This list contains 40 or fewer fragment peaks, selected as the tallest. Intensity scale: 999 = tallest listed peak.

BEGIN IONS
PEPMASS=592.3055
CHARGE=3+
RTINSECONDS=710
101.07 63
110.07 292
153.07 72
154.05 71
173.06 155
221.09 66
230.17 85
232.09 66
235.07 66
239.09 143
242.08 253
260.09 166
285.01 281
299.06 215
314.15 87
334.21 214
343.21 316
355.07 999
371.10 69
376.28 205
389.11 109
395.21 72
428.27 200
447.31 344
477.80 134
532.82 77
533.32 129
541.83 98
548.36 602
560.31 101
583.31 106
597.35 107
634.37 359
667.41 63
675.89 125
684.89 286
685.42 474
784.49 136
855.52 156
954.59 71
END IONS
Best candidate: DGSM[Oxidation]TGQQVAVHTAK[TMT6plex]
P(correct): 0.99
Theoretical neutral mass: 1773.8882 Da | Error: +3.6 ppm | Share of listed intensity explained: 71% | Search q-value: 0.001 | Order not shown by the fragments: D1-G2, G6-Q7
Peak identities: Imm-Q at 101.07, Imm-H at 110.07, b2 at 173.06, whole tag at 230.17, a3 at 232.09, internal SM[Oxidation] at 235.07, b3-H2O at 242.08, b3 at 260.09, internal GQQ at 314.15, y4-H2O 2+ at 334.21, y4 2+ at 343.21, y1 at 376.28, b4-H2O at 389.11, y6 2+ at 428.27, y2 at 447.31, y7 2+ at 477.80, y8-H2O 2+ at 532.82, y8-NH3 2+ at 533.32, y8 2+ at 541.83, y3 at 548.36, y9-NH3 2+ at 597.35, y10 2+ at 634.37, y4-H2O at 667.41, y11-H2O 2+ at 675.89, y11 2+ at 684.89, y4 at 685.42, y5 at 784.49, y6 at 855.52, y7 at 954.59

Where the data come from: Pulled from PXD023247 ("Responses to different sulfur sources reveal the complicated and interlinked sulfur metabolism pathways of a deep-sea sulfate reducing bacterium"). Biological source: Oceanidesulfovibrio marinus. The proteins underwent trypsin digestion. MS/MS on Q Exactive Plus, fragmentation by HCD.